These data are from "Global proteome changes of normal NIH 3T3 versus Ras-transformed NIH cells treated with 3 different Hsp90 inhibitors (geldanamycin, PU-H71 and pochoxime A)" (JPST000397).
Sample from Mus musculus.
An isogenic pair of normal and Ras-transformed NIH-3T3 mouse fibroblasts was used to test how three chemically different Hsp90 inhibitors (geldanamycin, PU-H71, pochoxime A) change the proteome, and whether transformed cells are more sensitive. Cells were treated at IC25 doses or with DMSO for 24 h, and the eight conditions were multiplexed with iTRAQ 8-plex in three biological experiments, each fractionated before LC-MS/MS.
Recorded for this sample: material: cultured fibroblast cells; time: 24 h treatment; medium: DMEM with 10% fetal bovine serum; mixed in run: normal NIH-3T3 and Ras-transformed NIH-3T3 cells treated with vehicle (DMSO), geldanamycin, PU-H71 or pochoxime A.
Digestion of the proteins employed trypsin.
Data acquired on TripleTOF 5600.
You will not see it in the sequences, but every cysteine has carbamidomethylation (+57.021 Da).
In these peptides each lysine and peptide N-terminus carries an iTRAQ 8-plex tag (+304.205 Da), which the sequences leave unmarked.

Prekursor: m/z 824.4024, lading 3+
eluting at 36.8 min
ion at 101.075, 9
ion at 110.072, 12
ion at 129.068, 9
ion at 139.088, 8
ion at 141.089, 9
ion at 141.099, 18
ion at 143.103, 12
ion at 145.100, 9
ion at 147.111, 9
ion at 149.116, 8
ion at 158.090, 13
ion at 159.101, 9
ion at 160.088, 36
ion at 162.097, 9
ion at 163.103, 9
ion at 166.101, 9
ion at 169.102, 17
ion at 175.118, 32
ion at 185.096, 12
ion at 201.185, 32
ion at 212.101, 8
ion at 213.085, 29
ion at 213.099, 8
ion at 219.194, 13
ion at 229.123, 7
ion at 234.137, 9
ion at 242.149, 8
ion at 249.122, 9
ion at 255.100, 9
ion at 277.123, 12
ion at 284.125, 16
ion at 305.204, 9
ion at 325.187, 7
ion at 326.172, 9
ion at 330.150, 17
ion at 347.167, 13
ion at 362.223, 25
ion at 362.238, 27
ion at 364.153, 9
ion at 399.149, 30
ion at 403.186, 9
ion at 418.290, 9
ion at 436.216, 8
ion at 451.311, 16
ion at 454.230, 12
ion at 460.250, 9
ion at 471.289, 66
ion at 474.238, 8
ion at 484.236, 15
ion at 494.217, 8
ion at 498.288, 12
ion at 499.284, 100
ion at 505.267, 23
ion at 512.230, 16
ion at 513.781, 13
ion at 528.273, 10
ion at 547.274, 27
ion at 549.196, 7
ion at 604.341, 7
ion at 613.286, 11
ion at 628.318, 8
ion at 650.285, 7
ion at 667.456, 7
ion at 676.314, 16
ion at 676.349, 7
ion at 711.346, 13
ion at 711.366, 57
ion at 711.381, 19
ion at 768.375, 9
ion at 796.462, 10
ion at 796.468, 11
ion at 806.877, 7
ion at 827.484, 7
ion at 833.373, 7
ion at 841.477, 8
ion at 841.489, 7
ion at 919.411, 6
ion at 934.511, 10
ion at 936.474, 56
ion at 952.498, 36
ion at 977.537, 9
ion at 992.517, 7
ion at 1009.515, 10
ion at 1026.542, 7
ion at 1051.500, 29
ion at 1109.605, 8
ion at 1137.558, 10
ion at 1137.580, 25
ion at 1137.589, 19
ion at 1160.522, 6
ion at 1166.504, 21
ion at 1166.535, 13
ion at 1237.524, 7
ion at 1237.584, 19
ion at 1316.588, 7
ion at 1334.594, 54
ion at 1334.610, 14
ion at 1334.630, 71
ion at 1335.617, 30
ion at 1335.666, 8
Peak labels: 175.118 = y1 +R | 347.167 = y3 +GD | 460.250 = y4 +I | 547.274 = y5 +S | 676.314 = y6 +E | 936.474 = y8 +IF | 1051.500 = y9 +D | 1166.535 = y10 +D | 1237.584 = y11 +A | 1334.630 = y12 +P | 362.238 = b1 +G | 499.284 = b2 +H | 711.366 = b4 +PD | 952.498 = b6 +LQ | 1009.515 = b7 +G | 505.267 = b7 2+ | 1137.589 = b8 +Q | 768.375 = b12 2+ | 158.090 = y1-NH3 | 330.150 = y6-NH3 2+ | 403.186 = y7-H2O 2+ | 1316.588 = y12-H2O | 934.511 = b6-H2O | 992.517 = b7-NH3 | 471.289 = a2 | 213.085 = internal-PD | 242.149 = internal-LQ | 284.125 = internal-PAD | 326.172 = internal-PDL | 399.149 = internal-PADD | 454.230 = internal-PDLQ | 512.230 = internal-PADDI | 110.072 = H immonium
ID: GHPDLQGQPADDIFESIGDR
Chance of being right: 99%
Modified residues: only the fixed ones; Formula: C99[13C]7H163N30[15N]O37; Calculated mass: 2470.2031 Da; Mass error: -7.2 ppm; Explained intensity: 51%; Protein match: Protein ERGIC-53 (Lman1, Q9D0F3); Order not fixed by the main ion series: P3-D4, L5-Q6, I13-F14, G18-D19